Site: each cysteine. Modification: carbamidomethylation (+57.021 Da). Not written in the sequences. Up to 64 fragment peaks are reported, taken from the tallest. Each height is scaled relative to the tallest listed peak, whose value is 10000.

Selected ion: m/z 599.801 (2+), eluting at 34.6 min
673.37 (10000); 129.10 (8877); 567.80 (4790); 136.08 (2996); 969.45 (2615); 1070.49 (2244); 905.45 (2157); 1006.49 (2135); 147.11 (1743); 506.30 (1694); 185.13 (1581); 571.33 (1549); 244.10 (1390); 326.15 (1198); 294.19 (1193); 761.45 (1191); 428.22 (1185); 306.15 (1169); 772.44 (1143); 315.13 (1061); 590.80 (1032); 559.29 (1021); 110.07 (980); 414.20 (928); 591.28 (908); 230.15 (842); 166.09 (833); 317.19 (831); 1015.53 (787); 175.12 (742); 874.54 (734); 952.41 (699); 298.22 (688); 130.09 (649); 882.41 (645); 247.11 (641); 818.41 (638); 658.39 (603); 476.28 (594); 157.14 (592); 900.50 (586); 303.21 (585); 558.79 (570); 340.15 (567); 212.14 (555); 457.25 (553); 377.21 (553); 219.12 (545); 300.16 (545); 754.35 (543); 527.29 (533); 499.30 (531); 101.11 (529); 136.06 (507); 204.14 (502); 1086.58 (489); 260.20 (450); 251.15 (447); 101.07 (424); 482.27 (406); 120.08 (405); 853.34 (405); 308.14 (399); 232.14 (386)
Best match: KTSGAMM(+15.99)MLGR - 0.45; KTSGAM(+15.99)MMLGR - 0.35; KTSGAMMM(+15.99)LGR - 0.15
Positional isomers that this scan does not fully resolve.
Protein match: Phosphate acetyltransferase (pta, A0A1D2L2U4)
Explained peaks, assuming the first: {"y1": 175.12, "y2": 232.14, "y4": 476.28, "y6": 754.35, "y8": 882.41, "y9": 969.45, "y10": 1070.49, "b2": 230.15, "b3": 317.19, "y8-CH4SO": 818.41, "y9-CH4SO": 905.45, "y9-NH3": 952.41, "y10-CH4SO": 1006.49, "b2-H2O": 212.14, "b3-NH3": 300.16, "b5-NH3": 428.22, "a1": 101.11, "p-CH4SO++": 567.80, "p-NH3++": 591.28}
Further peaks fit a co-eluting peptide: IADQVPSVSQR/2 at m/z 600.33, with b2 185.13, b5 527.29, y6 673.37, y7 772.44, y8 900.50, y9 1015.53

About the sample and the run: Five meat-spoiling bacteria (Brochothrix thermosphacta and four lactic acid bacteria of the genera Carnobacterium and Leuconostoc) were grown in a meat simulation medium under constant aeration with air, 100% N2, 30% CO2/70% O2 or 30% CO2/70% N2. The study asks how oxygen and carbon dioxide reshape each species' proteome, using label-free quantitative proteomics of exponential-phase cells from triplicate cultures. Experimental condition: material: bacterial cells; medium: meat simulation medium; time: exponential growth phase. Protease for the digest: trypsin. How were the spectra acquired? On Q Exactive HF-X, using HCD.